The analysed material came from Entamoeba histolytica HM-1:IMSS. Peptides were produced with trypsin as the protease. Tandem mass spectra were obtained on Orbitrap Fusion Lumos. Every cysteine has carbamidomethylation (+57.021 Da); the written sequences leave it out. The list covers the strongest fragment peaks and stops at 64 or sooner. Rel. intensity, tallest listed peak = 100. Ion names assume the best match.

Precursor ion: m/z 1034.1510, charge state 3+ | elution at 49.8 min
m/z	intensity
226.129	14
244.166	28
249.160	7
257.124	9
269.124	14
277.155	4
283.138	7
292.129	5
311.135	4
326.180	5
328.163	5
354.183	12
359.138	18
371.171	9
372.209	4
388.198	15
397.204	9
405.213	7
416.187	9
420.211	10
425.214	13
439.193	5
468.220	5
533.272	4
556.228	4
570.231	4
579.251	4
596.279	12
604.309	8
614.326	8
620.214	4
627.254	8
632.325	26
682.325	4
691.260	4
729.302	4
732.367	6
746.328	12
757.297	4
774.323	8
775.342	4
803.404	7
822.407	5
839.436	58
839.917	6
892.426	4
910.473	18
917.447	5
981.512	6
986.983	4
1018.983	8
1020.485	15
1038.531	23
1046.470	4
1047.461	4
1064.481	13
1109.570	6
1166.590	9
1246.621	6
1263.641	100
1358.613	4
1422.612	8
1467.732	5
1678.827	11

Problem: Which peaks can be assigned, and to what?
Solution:
* 244.166 = y(2)+ +PK
* 614.326 = y(6)+
* 839.436 = y(8)+ +PQ
* 910.473 = y(9)+ +A
* 981.512 = y(10)+ +A
* 1038.531 = y(11)+ +G
* 1109.570 = y(12)+ +A
* 1166.590 = y(13)+ +G
* 1263.641 = y(14)+ +P
* 632.325 = y(14)++
* 1467.732 = y(16)+ +GF
* 1678.827 = y(18)+ +PN
* 839.917 = y(18)++
* 1018.983 = y(22)++
* 277.155 = b(2)+ +LY
* 405.213 = b(3)+ +Q
* 533.272 = b(4)+ +Q
* 604.309 = b(5)+ +A
* 732.367 = b(7)+ +GA
* 803.404 = b(8)+ +A
* 917.447 = b(10)+ +GG
* 1064.481 = b(11)+ +M[Oxidation]
* 1422.612 = b(15)+
* 822.407 = y(8)-NH3+
* 1246.621 = y(14)-NH3+
* 986.983 = y(22)-CH4SO++
* 1046.470 = b(11)-H2O+
* 1047.461 = b(11)-NH3+
* 1358.613 = b(15)-CH4SO+
* 249.160 = a(2)+
* 257.124 = internal-QQ
* 269.124 = internal-PNG
* 283.138 = internal-PQG
* 292.129 = internal-YQ
* 328.163 = internal-QQA
* 359.138 = internal-M[Oxidation]PN
* 425.214 = internal-PGAGAA
* 468.220 = internal-PQGNA
* 570.231 = internal-PGGM[Oxidation]PN
* 596.279 = internal-PQGNAQ

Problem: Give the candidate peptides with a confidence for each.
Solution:
#1 LYQQAGAAGGM[Oxidation]PGGM[Oxidation]PNGFPGAGAAPQGNAQPK [99%]

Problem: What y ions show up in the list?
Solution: y2, y6, y8, y9, y10, y11, y12, y13, y14, y16, y18 and y22.

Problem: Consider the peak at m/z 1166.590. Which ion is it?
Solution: Assignment for m/z 1166.590: y(13)+, i.e. the last 13 residues (GAGAAPQGNAQPK), charge 1+.